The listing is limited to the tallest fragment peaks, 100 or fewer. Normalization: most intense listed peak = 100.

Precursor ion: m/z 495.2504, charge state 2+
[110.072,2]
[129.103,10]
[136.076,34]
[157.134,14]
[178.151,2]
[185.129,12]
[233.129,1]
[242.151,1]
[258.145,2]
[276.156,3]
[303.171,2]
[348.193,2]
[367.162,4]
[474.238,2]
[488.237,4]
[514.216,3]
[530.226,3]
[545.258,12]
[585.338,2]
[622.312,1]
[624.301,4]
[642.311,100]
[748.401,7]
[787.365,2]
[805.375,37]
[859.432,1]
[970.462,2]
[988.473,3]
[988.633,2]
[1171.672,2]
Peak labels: 129.103 (y1-H2O) | 136.076 (immonium Y) | 157.134 (a2) | 185.129 (b2) | 258.145 (y2-H2O) | 276.156 (y2) | 348.193 (b3) | 367.162 (internal-PGPD) | 488.237 (y4) | 545.258 (y5) | 624.301 (y6-H2O) | 642.311 (y6) | 787.365 (y7-H2O) | 805.375 (y7)
Shortlist:
1. ALYPGPDEK	firm
Formula: C45H68N10O15; Monoisotopic mass: 988.4866 Da; Intensity explained: 87%; Cleavages seen: 5 of 8; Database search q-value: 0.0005; Protein's organism: Homo sapiens; Neutral mass: 988.486 Da; Stretches of unproven order: A1-L2, P6-D7, E8-K9

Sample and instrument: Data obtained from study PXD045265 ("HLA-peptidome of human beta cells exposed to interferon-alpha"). The sample derives from Homo sapiens. Immunopeptidomics of the human ECN90 beta-cell line, resting or exposed to interferon-alpha, to see how the cytokine changes the HLA class I peptide repertoire. Only interferon-alpha-treated runs are present in this subset, with biological replicates split into odd and even HPLC fractions. HLA-I immunoprecipitation with W6/32 antibody, peptides eluted in 10% acetic acid, fractionated by RP-HPLC (odd/even pools), analysed on Ultimate 3000 RSLCnano with Fusion Lumos, C18 column, DDA, label-free. Experimental condition: strain: ECN90 beta-cell line; material: pancreatic beta cells; treatment: interferon-alpha; fraction: even HPLC fractions pool. No protease was used to prepare these peptides.